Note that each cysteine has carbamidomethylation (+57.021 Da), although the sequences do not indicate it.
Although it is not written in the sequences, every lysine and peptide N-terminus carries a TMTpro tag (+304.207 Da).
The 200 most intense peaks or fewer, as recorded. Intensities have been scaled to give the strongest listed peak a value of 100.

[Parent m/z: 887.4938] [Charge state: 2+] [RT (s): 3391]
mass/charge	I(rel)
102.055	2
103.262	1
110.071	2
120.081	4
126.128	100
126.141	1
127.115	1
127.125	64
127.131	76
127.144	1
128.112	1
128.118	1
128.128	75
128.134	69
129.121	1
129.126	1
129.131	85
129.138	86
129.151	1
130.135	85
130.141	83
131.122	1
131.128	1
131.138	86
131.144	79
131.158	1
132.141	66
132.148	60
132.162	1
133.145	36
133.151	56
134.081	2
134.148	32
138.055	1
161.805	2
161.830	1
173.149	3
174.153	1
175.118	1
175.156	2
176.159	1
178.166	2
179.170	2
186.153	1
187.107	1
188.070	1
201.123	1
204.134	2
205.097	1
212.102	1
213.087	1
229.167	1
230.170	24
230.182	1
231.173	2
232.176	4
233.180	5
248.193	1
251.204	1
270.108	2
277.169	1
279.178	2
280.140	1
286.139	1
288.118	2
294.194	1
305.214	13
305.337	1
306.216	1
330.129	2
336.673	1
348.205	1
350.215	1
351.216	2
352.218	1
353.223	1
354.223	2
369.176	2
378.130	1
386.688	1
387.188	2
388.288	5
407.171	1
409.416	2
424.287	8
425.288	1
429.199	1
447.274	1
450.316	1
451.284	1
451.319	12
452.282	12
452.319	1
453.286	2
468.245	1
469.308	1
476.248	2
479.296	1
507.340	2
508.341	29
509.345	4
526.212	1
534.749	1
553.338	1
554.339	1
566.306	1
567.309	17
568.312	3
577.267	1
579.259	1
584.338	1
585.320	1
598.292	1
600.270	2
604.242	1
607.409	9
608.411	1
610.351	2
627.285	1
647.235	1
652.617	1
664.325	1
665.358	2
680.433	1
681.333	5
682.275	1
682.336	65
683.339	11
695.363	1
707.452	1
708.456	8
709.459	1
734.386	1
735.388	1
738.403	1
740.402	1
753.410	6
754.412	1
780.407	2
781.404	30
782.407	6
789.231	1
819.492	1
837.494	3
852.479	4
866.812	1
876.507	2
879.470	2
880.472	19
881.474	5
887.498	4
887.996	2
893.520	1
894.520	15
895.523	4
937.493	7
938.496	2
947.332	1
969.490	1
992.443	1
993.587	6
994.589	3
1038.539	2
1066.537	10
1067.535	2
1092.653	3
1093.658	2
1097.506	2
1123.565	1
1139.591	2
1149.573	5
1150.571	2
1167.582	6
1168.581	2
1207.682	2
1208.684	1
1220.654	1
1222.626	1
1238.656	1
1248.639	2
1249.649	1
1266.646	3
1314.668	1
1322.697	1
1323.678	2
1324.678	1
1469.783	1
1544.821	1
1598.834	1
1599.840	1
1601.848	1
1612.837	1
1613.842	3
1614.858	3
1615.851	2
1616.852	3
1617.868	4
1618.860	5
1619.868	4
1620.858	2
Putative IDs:
  FDDVVGETVGK: 0.99
Elemental formula: C67[13C]14H130N14[15N]4O25
Monoisotopic mass: 1772.9806 Da
Precursor error: -4.2 ppm
Bond coverage: 10 of 10
Neutral mass: 1772.973 Da
Marked peaks: imm. E 102.055; imm. F 120.081; tag reporter 126.128; tag reporter 127.125; tag reporter 127.131; tag reporter 128.128; tag reporter 128.134; tag reporter 129.126; tag reporter 129.131; tag reporter 129.138; tag reporter 130.135; tag reporter 130.141; tag reporter 131.138; tag reporter 131.144; tag reporter 132.141; tag reporter 132.148; tag reporter 133.145; tag reporter 133.151; tag reporter 134.148; int TV 201.123; int GET-H2O 270.108; int VGE 286.139; int GET 288.118; cleaved tag 305.214; cleaved tag+i 306.216; int DDV 330.129; int VGET 387.188; a1 424.287; a1+i 425.288; int DDVV 429.199; y1 451.319; b1 452.282; y1+i 452.319; b1+i 453.286; y2 508.341; y2+i 509.345; b2 567.309; b2+i 568.312; y3 607.409; y3+i 608.411; b3-H2O 664.325; b3 682.336; b3+i 683.339; y4 708.456; y4+i 709.459; a4 753.410; a4+i 754.412; b4 781.404; b4+i 782.407; y5-H2O 819.492; y5 837.494; a5 852.479; y6-H2O 876.507; b5 880.472; b5+i 881.474; p^2 887.498; p^2+i 887.996; y6 894.520; y6+i 895.523; b6 937.493; b6+i 938.496; y7 993.587; y7+i 994.589; a7 1038.539; b7 1066.537; b7+i 1067.535; y8 1092.653; y8+i 1093.658; a8 1139.591; b8-H2O 1149.573; b8-H2O+i 1150.571; b8 1167.582; b8+i 1168.581; y9 1207.682; y9+i 1208.684; a9 1238.656; b9-H2O 1248.639; b9-H2O+i 1249.649; b9 1266.646; b10 1323.678; b10+i 1324.678

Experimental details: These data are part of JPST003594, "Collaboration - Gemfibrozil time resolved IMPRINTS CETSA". The biological source of the sample is Homo sapiens. The sample: strain: PC3; fraction: 8. Proteolysis was carried out with trypsin. Acquisition details: instrument Q Exactive, fragmentation HCD.